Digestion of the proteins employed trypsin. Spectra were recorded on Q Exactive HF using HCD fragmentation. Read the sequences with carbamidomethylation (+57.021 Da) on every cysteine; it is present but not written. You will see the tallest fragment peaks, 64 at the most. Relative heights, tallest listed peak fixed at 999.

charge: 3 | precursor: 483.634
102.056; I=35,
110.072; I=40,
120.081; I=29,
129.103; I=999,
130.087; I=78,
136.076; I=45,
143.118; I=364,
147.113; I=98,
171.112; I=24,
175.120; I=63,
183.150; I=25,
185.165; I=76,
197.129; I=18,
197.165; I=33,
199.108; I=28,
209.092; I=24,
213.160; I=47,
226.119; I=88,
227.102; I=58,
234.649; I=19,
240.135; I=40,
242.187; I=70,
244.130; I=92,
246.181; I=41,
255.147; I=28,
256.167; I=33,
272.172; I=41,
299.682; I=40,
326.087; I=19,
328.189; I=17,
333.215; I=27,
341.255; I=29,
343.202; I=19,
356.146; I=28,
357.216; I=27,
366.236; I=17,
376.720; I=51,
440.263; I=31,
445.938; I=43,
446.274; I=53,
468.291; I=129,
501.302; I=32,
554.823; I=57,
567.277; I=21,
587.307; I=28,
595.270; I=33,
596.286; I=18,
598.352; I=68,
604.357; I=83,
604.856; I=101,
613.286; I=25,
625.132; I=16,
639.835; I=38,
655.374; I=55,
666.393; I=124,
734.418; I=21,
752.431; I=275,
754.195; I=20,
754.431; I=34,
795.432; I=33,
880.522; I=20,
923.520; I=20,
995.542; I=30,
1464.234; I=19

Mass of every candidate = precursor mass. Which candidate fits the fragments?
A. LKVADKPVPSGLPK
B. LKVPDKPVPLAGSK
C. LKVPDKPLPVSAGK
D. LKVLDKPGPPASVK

D fits best. Number of matched b and y ions: 8 for A, 5 for B, 5 for C and 16 for D.

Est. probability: 0.99
Annotated peaks: 129.103 y(1)-H2O, 130.087 y(1)-NH3, 147.113 y(1), 242.187 b(2), 246.181 y(2), 299.682 y(6)++, 328.189 y(7)++, 333.215 y(3), 341.255 b(3), 357.216 int. LDK, 376.720 y(8)++, 445.938 y(13)+++, 446.274 y(13)+++ isotope, 501.302 y(5), 554.823 y(11)++, 598.352 y(6), 604.357 y(12)++, 604.856 y(12)++ isotope, 655.374 y(7), 734.418 y(8)-H2O, 752.431 y(8), 880.522 y(9), 995.542 y(10)